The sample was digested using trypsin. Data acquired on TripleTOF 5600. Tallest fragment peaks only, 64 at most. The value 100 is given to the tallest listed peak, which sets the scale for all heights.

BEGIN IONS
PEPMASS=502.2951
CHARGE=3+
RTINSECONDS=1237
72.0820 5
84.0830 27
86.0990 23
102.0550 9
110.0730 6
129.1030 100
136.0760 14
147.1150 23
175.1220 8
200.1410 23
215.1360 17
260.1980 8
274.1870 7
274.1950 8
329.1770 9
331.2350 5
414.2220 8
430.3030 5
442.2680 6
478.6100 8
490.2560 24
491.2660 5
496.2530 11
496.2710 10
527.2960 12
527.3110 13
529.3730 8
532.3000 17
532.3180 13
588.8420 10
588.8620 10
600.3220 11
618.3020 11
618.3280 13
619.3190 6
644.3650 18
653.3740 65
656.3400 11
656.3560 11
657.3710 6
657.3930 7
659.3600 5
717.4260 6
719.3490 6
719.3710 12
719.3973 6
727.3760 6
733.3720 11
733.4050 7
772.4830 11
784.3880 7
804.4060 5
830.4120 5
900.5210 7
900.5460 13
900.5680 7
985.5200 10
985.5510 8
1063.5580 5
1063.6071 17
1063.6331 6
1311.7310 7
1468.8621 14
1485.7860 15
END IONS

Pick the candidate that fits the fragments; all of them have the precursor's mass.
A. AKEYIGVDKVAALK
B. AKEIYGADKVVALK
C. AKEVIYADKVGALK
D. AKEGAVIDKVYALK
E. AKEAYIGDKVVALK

Option B: AKEIYGADKVVALK.

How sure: 99%
Ions assigned: Imm-V at 72.0820; Imm-L/I at 86.0990; Imm-E at 102.0550; y1-H2O+ at 129.1030; Imm-Y at 136.0760; y1+ at 147.1150; b2+ at 200.1410; y2+ at 260.1980; b3+ at 329.1770; y3+ at 331.2350; y4+ at 430.3030; b4+ at 442.2680; y5+ at 529.3730; y10++ at 532.3180; y11++ at 588.8620; y12-H2O++ at 644.3650; y12++ at 653.3740; y13++ at 717.4260; y7+ at 772.4830; b8-H2O+ at 830.4120; y9+ at 900.5460; y10+ at 1063.6071